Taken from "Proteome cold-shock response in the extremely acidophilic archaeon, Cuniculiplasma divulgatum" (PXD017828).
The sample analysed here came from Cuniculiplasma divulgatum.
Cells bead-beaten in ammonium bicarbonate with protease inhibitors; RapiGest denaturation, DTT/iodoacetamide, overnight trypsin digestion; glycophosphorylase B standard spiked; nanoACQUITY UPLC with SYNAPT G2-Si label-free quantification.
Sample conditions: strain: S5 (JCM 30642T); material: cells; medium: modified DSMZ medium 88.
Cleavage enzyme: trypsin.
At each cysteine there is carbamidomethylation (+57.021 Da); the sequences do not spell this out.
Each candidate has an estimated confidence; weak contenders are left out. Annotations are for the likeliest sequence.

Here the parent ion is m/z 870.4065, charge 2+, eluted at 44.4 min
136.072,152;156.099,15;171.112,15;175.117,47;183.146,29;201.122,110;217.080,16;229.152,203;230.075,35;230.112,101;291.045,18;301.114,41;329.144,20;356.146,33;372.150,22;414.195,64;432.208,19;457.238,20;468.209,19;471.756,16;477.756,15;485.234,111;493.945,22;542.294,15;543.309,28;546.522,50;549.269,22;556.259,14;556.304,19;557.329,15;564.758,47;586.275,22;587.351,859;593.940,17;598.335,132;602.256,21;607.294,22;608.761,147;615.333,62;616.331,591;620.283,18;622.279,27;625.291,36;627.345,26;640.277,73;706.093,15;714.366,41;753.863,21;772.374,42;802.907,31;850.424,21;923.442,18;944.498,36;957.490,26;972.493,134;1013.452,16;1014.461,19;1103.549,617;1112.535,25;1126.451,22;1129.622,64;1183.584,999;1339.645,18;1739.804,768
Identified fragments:
y9: 1013.452
y10 +V: 1112.535
y11(2+) +H: 625.291
precursor: 1739.804
y9 isotope: 1014.461
Proposed peptide: YAQQHVEEAATYAMK
Chance of being right: 60%
Runners-up: something unlisted (prob. 40%)
Measured neutral mass: 1738.798 Da